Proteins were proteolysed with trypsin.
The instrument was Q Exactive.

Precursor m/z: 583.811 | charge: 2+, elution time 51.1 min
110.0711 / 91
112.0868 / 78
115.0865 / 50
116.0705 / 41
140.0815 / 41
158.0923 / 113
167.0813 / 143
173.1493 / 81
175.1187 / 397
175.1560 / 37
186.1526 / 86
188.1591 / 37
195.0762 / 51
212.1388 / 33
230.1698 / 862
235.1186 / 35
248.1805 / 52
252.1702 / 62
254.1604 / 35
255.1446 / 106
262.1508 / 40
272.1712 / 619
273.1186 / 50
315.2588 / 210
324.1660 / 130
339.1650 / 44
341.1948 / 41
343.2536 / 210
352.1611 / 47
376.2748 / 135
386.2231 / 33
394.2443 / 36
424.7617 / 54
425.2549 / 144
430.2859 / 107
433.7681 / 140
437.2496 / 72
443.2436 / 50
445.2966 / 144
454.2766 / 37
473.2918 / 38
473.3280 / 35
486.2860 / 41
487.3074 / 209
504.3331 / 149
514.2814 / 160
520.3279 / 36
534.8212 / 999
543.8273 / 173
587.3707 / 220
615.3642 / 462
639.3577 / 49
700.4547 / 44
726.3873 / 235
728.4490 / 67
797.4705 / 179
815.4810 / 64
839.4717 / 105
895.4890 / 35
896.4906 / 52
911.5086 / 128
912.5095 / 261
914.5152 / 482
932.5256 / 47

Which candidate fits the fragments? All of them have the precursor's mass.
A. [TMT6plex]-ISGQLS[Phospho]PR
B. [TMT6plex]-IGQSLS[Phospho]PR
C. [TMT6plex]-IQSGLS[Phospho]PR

The answer is [TMT6plex]-ISGQLS[Phospho]PR, option A. The number of matched b and y ions is 7 for A, 5 for B and 5 for C.

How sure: 99%
Annotated peaks:
| m/z | ion |
|---|---|
| 112.09 | immonium R-17 |
| 158.09 | y(1)-17 |
| 175.12 | y(1) |
| 230.17 | cleaved tag |
| 254.16 | y(2)-18 |
| 255.14 | y(2)-17 |
| 272.17 | y(2) |
| 273.12 | SGQ internal |
| 315.26 | a(1) |
| 341.19 | y(3)-98 |
| 343.25 | b(1) |
| 430.29 | b(2) |
| 454.28 | y(4)-98 |
| 487.31 | b(3) |
| 534.82 | precursor-98^2 |
| 587.37 | a(4) |
| 615.36 | b(4) |
| 639.36 | y(6)-98 |
| 700.45 | a(5) |
| 726.39 | y(7)-98 |
| 728.45 | b(5) |
| 797.47 | b(6)-98 |